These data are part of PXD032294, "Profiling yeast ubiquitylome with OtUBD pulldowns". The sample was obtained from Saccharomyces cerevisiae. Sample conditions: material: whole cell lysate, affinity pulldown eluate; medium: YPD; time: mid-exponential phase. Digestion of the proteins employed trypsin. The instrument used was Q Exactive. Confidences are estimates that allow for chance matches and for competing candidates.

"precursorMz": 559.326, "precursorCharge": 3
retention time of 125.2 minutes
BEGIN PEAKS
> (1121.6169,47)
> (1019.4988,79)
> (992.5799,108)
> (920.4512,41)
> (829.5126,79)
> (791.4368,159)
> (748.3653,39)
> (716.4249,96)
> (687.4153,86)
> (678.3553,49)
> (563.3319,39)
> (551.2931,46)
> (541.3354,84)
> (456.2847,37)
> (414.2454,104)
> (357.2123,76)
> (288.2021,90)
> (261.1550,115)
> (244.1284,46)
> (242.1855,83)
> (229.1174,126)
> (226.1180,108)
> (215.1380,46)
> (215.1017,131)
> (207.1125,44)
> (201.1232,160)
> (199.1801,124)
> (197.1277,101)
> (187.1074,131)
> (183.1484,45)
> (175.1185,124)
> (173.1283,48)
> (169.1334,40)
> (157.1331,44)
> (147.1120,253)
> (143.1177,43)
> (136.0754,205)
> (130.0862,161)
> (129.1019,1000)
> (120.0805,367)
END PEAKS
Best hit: LKDVVEYLDKVINK
Estimated probability: 0.99
Modifications: none
Theoretical neutral mass: 1674.9556 Da
Intensity explained: 48%
Bonds covered: 9 of 13
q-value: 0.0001
Source protein: 26S proteasome regulatory subunit RPN8 (RPN8, Q08723)
Location: 204-217
Organism: Saccharomyces cerevisiae
Fragment annotation: 147.1120 -> y1+, 261.1550 -> y2+, 716.4249 -> y6+, 829.5126 -> y7+, 992.5799 -> y8+, 1121.6169 -> y9+, 242.1855 -> b2+, 357.2123 -> b3+, 456.2847 -> b4+, 129.1019 -> y1-H2O+, 130.0862 -> y1-NH3+, 244.1284 -> y2-NH3+, 136.0754 -> imm Y